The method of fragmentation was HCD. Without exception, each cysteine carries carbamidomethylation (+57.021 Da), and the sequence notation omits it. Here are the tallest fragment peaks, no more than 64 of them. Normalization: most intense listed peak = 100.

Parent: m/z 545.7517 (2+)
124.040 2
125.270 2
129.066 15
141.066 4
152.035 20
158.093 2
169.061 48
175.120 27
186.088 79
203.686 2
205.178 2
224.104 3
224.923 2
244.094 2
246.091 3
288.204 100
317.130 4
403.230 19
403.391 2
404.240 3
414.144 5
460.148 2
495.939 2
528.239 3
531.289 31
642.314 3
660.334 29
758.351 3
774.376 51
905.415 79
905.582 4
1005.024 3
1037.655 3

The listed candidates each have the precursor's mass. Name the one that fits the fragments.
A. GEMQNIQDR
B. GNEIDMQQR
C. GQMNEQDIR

Answer: C
Matches among the b and y ions: 2 for A, 1 for B and 9 for C.

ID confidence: 99%
Ions assigned: 158.09: a2 | 169.06: b2-NH3 | 175.12: y1 | 186.09: b2 | 244.09: int NE | 246.09: int MN | 288.20: y2 | 317.13: b3 | 403.23: y3 | 414.14: b4-NH3 | 531.29: y4 | 660.33: y5 | 774.38: y6 | 905.42: y7